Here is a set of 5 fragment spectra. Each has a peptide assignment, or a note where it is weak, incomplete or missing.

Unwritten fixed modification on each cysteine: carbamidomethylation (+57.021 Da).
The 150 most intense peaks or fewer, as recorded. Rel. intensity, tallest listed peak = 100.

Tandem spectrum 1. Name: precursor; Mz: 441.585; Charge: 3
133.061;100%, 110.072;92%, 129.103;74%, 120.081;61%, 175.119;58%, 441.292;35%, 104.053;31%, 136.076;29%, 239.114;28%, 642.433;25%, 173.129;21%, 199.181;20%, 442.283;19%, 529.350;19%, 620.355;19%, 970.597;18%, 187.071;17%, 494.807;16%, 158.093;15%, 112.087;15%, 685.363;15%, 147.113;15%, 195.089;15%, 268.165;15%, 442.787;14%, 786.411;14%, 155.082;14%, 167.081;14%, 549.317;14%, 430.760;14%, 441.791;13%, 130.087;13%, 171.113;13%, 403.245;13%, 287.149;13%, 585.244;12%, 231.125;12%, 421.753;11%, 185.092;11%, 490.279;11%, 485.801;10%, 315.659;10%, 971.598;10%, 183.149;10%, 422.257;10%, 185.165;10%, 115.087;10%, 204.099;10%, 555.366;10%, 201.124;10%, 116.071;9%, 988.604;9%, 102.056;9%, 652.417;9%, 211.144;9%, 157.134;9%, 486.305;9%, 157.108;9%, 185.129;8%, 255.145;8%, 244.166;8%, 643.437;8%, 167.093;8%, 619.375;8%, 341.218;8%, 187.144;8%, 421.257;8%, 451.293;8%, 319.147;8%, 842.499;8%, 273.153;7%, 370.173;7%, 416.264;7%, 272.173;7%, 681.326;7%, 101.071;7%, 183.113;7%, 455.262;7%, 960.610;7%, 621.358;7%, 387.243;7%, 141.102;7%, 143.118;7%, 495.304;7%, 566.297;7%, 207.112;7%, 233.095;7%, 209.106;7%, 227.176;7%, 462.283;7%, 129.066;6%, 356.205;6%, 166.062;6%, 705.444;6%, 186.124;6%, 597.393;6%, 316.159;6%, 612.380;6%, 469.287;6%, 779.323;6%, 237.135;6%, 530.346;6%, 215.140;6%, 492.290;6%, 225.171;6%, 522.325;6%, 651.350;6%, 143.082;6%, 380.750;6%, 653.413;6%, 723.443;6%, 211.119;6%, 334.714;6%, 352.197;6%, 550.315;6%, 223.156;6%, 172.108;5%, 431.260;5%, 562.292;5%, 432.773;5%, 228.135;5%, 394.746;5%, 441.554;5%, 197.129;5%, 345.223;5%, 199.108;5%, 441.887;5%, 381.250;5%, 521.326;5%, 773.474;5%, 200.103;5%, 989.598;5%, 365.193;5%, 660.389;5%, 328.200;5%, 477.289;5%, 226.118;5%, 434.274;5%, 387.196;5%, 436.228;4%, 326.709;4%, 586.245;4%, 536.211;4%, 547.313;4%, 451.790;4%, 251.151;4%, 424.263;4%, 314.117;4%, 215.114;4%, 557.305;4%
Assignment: none found

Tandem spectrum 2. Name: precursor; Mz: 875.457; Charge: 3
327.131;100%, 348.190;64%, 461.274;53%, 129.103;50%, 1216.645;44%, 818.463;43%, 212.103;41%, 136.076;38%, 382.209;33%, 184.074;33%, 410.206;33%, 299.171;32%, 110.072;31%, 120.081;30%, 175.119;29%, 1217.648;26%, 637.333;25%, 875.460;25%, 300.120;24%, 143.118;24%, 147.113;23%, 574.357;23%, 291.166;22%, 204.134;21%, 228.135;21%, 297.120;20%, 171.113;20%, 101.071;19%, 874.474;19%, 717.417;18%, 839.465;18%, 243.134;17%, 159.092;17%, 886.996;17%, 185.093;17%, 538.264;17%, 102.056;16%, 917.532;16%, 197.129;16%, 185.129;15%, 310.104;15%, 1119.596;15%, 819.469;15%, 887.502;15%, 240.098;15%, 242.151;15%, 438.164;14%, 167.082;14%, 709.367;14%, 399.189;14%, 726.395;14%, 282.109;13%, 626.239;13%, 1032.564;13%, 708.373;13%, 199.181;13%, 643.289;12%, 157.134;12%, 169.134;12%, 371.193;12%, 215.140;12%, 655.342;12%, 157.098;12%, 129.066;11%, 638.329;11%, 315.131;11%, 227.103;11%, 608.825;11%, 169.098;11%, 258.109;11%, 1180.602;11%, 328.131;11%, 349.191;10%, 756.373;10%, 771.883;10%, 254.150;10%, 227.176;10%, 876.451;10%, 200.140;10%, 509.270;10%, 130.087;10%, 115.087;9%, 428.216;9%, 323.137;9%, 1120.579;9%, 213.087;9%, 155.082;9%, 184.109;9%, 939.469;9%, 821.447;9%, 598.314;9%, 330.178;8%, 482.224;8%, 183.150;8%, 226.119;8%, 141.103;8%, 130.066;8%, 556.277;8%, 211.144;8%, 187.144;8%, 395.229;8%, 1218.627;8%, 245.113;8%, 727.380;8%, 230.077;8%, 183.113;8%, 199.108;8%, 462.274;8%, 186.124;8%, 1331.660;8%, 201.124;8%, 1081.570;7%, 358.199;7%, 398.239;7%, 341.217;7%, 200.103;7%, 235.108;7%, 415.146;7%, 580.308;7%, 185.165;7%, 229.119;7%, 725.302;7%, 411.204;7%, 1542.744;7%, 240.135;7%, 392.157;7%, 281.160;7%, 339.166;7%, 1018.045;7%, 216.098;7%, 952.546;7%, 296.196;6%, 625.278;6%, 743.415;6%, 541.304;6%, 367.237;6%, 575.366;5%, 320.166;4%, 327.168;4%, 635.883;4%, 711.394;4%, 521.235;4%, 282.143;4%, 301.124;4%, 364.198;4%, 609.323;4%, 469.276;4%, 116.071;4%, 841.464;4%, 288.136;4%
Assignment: not identified

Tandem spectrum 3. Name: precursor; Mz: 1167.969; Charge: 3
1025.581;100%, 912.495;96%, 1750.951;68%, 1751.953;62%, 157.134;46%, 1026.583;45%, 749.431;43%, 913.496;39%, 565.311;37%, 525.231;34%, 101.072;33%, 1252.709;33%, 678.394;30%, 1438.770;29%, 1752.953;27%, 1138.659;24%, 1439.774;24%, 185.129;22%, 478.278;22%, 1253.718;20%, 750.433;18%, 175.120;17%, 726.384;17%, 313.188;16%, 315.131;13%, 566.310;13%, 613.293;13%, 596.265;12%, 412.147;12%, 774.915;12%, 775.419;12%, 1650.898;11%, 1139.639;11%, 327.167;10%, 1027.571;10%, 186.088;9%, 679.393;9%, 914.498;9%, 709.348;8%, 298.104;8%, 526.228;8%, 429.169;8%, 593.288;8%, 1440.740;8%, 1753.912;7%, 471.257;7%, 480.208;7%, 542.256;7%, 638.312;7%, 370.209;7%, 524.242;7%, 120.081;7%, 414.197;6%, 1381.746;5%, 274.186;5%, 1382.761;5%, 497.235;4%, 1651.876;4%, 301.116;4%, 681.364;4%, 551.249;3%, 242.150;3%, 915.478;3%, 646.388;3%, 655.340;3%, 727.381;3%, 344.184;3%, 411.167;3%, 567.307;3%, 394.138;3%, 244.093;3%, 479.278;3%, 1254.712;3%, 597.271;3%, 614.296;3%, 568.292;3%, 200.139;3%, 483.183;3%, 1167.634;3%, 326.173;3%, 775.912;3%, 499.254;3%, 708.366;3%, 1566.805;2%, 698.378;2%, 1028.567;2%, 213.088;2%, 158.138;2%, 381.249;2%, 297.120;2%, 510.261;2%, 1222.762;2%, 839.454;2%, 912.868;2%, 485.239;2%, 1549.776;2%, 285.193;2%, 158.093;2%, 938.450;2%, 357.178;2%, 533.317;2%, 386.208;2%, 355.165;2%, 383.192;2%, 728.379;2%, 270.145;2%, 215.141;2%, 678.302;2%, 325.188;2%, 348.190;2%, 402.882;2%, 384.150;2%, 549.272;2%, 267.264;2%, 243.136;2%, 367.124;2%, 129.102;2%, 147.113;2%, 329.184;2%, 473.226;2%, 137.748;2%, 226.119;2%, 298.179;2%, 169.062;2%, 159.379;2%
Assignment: no peptide assigned

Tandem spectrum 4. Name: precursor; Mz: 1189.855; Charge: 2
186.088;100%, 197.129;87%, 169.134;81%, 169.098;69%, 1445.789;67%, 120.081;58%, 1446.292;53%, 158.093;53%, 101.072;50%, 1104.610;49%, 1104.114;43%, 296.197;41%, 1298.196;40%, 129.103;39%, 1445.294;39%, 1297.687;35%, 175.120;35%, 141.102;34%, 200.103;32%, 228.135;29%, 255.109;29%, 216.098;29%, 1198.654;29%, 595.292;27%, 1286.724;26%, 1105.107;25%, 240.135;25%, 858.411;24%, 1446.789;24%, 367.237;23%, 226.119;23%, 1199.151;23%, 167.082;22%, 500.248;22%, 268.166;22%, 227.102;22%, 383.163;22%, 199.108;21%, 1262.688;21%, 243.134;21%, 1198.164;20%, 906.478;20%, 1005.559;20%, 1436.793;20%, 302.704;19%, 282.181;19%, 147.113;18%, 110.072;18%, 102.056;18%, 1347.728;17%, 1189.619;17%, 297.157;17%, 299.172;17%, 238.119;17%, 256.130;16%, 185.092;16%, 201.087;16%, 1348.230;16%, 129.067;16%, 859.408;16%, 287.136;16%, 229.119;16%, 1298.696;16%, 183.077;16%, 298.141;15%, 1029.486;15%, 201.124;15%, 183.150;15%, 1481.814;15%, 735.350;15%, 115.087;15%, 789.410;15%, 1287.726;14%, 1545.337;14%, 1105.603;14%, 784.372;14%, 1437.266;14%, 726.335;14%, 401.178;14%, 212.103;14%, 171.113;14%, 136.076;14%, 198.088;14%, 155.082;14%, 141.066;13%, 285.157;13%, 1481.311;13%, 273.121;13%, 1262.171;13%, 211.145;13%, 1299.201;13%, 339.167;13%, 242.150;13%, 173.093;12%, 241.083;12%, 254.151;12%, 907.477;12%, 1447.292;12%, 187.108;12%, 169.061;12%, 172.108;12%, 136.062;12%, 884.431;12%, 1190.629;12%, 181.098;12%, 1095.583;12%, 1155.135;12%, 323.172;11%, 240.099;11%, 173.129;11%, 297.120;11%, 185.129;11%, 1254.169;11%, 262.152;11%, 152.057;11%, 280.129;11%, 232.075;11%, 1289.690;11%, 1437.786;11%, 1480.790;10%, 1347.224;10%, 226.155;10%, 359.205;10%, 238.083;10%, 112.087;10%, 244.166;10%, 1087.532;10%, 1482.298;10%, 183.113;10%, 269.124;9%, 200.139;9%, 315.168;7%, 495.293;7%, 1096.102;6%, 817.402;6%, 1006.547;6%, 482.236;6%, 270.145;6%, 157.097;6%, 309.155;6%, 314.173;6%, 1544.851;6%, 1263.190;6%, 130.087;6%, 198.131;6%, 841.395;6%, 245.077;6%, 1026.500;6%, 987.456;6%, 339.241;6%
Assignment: no confident match

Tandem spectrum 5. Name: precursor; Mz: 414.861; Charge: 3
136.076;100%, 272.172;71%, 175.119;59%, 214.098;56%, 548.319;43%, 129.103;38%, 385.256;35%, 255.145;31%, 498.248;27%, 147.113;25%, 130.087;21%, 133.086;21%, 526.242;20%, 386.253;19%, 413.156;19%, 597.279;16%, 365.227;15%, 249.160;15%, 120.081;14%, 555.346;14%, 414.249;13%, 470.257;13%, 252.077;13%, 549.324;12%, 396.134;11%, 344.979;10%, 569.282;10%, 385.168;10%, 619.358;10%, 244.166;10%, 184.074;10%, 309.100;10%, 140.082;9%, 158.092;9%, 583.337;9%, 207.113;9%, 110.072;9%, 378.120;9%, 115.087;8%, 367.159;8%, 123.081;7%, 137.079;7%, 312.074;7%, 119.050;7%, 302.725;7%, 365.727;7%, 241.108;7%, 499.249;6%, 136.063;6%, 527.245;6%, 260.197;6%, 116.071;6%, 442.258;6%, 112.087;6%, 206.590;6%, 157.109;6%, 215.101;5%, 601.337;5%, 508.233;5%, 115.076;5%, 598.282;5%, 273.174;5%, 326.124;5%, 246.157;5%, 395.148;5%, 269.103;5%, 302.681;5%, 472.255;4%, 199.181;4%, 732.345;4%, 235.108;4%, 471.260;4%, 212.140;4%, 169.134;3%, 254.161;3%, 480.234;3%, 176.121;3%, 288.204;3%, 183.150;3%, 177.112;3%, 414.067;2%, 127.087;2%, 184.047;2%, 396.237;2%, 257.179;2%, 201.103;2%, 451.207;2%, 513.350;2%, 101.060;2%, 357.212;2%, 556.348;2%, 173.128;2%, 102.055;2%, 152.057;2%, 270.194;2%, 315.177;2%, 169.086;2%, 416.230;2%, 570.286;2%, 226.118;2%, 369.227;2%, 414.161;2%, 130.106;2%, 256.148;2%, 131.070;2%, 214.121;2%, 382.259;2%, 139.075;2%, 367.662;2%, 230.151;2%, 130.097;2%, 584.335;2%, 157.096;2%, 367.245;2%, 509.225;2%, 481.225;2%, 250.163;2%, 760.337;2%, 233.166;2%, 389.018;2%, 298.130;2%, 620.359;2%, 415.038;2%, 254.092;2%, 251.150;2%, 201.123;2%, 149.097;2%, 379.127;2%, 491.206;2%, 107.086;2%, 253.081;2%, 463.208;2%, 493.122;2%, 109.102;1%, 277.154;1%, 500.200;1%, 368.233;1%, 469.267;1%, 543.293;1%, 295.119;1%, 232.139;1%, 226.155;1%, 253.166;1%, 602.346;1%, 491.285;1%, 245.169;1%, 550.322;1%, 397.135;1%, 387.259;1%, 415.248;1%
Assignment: no confident match

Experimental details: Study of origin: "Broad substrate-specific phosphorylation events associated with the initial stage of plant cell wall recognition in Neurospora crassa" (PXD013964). Species: Neurospora crassa. Proteins were digested with trypsin. Which instrument? Q Exactive.